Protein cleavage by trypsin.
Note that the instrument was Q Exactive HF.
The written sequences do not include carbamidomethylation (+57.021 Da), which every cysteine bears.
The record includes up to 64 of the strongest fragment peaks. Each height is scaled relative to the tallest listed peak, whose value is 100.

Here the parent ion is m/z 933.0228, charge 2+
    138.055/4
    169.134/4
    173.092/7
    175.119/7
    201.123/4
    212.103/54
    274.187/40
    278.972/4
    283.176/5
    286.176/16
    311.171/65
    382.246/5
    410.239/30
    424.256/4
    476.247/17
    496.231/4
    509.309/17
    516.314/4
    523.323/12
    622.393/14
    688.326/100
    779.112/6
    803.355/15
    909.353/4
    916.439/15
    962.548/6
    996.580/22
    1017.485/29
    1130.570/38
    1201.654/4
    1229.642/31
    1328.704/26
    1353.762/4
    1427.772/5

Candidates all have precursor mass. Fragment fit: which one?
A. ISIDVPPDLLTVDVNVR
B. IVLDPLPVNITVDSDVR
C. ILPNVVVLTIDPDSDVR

Pick C, ILPNVVVLTIDPDSDVR. How many b and y ions match? 3 for A, 3 for B and 11 for C.

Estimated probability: 99%
Peak identities: 175.119 y1, 274.187 y2, 476.247 y4, 688.326 y6, 803.355 y7, 916.439 y8, 1017.485 y9, 1130.570 y10, 1229.642 y11, 1328.704 y12, 1427.772 y13, 212.103 int PN, 311.171 int PNV, 410.239 int PNVV, 424.256 int LPNV, 509.309 int PNVVV, 622.393 int PNVVVL